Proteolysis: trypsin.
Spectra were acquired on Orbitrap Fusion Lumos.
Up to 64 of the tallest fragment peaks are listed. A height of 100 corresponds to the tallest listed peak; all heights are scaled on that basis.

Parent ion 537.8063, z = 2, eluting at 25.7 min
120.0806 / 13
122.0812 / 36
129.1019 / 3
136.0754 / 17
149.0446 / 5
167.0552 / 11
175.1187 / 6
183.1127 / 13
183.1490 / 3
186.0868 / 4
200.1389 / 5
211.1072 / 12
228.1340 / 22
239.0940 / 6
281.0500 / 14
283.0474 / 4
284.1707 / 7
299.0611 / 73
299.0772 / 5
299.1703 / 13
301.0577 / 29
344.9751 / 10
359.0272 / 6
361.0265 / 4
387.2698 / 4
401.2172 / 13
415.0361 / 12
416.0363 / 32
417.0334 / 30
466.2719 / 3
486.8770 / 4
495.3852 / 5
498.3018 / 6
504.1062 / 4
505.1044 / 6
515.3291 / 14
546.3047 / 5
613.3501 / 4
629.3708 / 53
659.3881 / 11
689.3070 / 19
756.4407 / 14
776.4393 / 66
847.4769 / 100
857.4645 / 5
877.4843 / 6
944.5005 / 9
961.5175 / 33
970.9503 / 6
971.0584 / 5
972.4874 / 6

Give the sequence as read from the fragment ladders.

For precursor m/z 537.8063 and charge 2+: neutral mass 1073.598 Da.

Take water plus a proton (19.018) as the start and read the y series from the C-terminus:
y1 175.1187: +156.1009 = R
y3 387.2698: +212.1511 = a gap that could be L/I + V
y4 515.3291: +128.0593 = Q
y5 629.3708: +114.0417 = N
y6 776.4393: +147.0685 = F
y7 847.4769: +71.0376 = A
y8 961.5175: +114.0406 = N
Last y ion to MH+: 113.09 = L/I

b series, read from the N-terminus, beginning at a proton (1.007):
b2 228.1340: +227.1267 = a gap that could be A + R, or L/I + N, or Q + V
b3 299.1703: +71.0363 = A

What the steps support is LNAFNQ[212.1511]R; they leave the rest open. I and L are not distinguished.

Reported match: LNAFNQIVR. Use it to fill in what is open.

The gap of 212.1511 is IV, calculated 212.152.
Peptide mass: 1073.598 Da (calculated).

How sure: 99%
Peaks accounted for: 120.0806 immonium F, 175.1187 y1+, 186.0868 internal NA, 200.1389 a2+, 211.1072 b2-NH3+, 228.1340 b2+, 299.1703 b3+, 387.2698 y3+, 498.3018 y4-NH3+, 515.3291 y4+, 629.3708 y5+, 776.4393 y6+, 847.4769 y7+, 944.5005 y8-NH3+, 961.5175 y8+
Probable second peptide in the scan: HSM[Oxidation]FIGYPIYVHK, charge 3, m/z 536.61; its peaks: 284.1707 y2+, 546.3047 y4+, 659.3881 y5+, 689.3070 b6+, 756.4407 y6+